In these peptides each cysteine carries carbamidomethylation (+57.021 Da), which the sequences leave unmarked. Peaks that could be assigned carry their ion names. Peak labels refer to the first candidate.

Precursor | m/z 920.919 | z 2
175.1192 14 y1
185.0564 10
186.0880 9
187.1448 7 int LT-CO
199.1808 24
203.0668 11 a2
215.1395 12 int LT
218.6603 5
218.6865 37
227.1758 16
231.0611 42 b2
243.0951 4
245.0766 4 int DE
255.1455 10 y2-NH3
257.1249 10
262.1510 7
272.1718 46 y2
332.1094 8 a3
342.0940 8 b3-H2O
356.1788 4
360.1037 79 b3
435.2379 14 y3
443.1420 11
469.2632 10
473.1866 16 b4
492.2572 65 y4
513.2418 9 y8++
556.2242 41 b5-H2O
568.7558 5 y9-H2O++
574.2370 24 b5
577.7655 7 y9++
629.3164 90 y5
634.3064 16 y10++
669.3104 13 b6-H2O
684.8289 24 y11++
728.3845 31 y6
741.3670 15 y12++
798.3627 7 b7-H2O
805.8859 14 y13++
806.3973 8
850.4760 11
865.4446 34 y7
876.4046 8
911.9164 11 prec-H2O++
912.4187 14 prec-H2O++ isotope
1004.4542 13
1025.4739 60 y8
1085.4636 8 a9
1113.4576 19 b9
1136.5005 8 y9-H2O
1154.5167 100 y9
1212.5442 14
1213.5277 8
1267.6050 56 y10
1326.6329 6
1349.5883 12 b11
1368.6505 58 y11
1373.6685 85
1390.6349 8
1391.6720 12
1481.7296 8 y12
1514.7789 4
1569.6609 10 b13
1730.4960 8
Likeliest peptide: DDELTIECHVHGYPR
Conf.: very high
PTMs: only the fixed ones | Cleavages seen: 13 of 14 | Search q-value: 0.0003 | Source protein: Stretchin-Mlck, isoform R (Strn-Mlck, A1ZA73) | Position in protein: 568-582 | Taxon: Drosophila melanogaster | Observed mass: 1839.823 Da | Stretches of unproven order: none

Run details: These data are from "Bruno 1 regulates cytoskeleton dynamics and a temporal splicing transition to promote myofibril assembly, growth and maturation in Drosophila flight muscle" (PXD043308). Taxonomy: Drosophila melanogaster. Digested with trypsin. Tandem mass spectra were obtained on Q Exactive HF by means of HCD fragmentation.